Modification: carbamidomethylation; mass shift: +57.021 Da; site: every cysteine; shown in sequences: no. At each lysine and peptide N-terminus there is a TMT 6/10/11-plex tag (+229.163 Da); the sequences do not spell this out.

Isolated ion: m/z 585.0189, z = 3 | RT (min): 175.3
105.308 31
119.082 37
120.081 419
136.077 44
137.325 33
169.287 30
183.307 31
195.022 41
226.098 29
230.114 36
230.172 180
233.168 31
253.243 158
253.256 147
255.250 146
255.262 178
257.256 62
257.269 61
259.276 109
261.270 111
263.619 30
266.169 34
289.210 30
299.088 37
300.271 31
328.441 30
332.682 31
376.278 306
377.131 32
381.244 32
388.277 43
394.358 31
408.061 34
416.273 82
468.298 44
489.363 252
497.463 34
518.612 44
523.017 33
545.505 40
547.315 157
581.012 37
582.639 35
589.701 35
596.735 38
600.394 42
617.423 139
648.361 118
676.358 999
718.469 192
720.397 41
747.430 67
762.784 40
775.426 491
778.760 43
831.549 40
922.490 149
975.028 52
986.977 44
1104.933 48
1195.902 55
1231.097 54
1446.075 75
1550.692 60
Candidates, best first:
1. SVMEVFITQLK: 99%
Molecular formula: C75[13C]8H139N15[15N]2O21S
Calculated mass: 1752.0261 Da
Precursor error: +5.0 ppm
Backbone bonds with an ion: 9 of 10
Taxon: Mytilus galloprovincialis
Measured neutral mass: 1752.035 Da
Ion assignments: 676.358 b4, 775.426 b5, 120.081 imm(F), 376.278 y1, 489.363 y2, 718.469 y4, 230.172 intact tag, 547.315 b3, 922.490 b6, 617.423 y3, 648.361 a4, 416.273 b2, 747.430 a5, 388.277 a2, 600.394 y3-NH3, 831.549 y5, 230.114 internal TQ, 289.210 a1

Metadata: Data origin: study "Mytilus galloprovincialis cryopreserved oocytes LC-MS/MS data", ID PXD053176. Sample species: Mytilus galloprovincialis. Sample conditions: material: oocytes; multiplexed conditions: seawater control, DMSO 1.5 M, ethylene glycol 1.5 M, each cryoprotectant with flash freezing or monitored slow freezing; fraction: 8. Enzyme used for proteolysis: trypsin. Run on LTQ Orbitrap Elite.